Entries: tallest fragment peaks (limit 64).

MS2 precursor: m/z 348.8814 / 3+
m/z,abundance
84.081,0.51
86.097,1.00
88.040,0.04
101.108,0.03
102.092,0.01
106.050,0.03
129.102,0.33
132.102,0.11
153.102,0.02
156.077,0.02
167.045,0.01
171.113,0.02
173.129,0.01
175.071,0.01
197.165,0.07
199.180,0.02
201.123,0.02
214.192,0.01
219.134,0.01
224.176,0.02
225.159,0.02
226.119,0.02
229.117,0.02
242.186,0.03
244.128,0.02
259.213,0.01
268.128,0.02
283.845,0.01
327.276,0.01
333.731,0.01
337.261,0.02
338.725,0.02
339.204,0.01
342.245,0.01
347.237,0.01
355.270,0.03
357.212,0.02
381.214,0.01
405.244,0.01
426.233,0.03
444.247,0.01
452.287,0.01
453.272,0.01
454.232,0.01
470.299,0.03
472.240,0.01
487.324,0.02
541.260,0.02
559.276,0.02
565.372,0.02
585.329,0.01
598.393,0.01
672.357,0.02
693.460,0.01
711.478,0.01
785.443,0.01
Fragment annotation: Imm-K-17 = 84.08, Imm-L/I = 86.10, Imm-D = 88.04, a(1) = 101.11, y(1) = 132.10, y(2)-18 = 201.12, a(2) = 214.19, y(2) = 219.13, b(2)-18 = 224.18, b(2)-17 = 225.16, internal ID = 229.12, b(2) = 242.19, internal DK = 244.13, a(3) = 327.28, b(3)-18 = 337.26, b(6)-18^2+ = 347.24, b(3) = 355.27, internal IDK = 357.21, b(7)-17^2+ = 405.24, internal KLDS = 444.25, b(4)-18 = 452.29, b(4)-17 = 453.27, b(4) = 470.30, internal DKLD = 472.24, b(5) = 598.39, y(6)-18 = 672.36, b(6)-18 = 693.46, b(6) = 711.48, y(7)-18 = 785.44
ID: KLIDKLDSL
Est. probability: 99%
Modifications: none
Molecular formula: C47H85N11O15
Mass error: -0.3 ppm
Intensity explained: 72%
From protein: Dedicator of cytokinesis protein 4 (DOCK4, Q8N1I0)
Residues whose order the peaks leave open: K1-L2

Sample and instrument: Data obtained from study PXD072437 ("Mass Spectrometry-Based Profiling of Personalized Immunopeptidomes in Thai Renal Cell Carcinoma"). Sample from Homo sapiens. Digestion protocol: none (no protease). Instrument: Q Exactive HF.